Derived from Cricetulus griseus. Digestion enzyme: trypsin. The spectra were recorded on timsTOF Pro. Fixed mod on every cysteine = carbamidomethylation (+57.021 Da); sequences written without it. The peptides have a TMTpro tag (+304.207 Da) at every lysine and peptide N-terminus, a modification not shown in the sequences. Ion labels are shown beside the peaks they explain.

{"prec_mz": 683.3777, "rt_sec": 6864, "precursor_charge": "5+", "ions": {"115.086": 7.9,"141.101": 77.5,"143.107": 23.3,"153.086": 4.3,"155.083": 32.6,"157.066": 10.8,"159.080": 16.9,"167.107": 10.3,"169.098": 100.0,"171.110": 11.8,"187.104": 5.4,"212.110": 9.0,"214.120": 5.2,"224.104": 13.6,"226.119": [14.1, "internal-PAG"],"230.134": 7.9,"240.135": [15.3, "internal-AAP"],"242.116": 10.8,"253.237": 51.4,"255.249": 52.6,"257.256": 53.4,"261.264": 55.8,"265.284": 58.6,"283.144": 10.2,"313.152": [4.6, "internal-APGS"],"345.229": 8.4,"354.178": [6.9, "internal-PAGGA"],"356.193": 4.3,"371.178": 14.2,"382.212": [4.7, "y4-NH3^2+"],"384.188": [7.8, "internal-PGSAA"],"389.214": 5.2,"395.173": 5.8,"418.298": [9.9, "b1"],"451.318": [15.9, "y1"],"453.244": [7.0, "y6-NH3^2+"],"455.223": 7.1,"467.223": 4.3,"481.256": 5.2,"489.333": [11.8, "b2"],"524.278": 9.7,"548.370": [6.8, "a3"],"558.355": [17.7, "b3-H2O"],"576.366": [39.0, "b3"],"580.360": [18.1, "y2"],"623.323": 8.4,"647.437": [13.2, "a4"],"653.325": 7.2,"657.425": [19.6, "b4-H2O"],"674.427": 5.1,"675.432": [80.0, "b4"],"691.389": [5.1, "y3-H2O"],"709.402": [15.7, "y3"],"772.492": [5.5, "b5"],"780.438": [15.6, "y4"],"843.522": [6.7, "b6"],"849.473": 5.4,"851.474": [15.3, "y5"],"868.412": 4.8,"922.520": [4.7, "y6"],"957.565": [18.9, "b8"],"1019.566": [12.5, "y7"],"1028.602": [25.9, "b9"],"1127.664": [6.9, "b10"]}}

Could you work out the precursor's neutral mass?
Subtract 1.00728 from the m/z and multiply the result by 5: 3411.852 Da.

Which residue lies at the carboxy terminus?
K (lysine).

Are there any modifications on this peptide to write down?
No, there is none to report.

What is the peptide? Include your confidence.
LASVPAGGAVAVSAAPGSAAPAASSAPAAAEEK
Certainty: 99%

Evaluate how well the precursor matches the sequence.
The calculated m/z is 683.3772, so the error is +0.8 ppm.

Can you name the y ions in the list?
y1, y2, y3, y4, y5, y6 and y7.

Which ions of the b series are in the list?
b1, b2, b3, b4, b5, b6, b8, b9 and b10.